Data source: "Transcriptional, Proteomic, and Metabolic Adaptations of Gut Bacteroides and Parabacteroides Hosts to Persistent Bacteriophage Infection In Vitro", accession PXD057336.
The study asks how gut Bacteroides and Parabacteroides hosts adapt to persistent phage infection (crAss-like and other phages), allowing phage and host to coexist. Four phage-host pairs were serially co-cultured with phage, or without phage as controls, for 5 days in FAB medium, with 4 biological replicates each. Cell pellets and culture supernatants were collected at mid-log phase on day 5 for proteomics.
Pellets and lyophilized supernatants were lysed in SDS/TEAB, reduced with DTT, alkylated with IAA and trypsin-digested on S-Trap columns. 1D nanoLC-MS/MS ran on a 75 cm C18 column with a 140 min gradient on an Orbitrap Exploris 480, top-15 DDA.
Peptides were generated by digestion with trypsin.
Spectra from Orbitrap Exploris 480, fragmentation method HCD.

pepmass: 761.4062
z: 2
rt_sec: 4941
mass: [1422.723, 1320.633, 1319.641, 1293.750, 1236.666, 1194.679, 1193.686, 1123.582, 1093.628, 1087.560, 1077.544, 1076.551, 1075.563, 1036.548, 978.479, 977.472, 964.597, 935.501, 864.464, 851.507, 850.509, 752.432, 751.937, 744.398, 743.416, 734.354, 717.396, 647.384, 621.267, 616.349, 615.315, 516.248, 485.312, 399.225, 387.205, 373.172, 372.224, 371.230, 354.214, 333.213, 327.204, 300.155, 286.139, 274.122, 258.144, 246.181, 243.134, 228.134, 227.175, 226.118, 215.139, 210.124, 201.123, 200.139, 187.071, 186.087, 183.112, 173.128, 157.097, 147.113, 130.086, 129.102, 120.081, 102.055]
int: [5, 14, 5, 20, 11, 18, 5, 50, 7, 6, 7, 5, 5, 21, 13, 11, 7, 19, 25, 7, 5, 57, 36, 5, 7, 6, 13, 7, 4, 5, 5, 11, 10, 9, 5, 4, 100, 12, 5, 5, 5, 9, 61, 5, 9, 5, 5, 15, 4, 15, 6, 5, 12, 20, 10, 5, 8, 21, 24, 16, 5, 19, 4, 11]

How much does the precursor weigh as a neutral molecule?
A neutral mass of 1520.798 Da follows from (m/z − 1.00728) × 2.

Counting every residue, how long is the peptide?
14 residues.

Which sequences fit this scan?
1) VGEISTAFTMIPQK, almost certain

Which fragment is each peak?
102.055 → E immonium
120.081 → F immonium
129.102 → a2
130.086 → y1-17
147.113 → y1
157.097 → b2
173.128 → internal-IS-28
183.112 → internal-IS-18
187.071 → internal-GE
201.123 → internal-IS
215.139 → internal-EI-28
226.118 → internal-PQ
243.134 → internal-EI
258.144 → a3
286.139 → b3
300.155 → internal-GEI
354.214 → y3-18
371.230 → a4
372.224 → y3
399.225 → b4
485.312 → y4
616.349 → y5
717.396 → y6
864.464 → y7
935.501 → y8
1036.548 → y9
1123.582 → y10
1236.666 → y11
1422.723 → y13

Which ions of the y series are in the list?
y1, y3, y4, y5, y6, y7, y8, y9, y10, y11 and y13.

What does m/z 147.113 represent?
Identity of m/z 147.113: y1 - the last residue (K), charge 1+.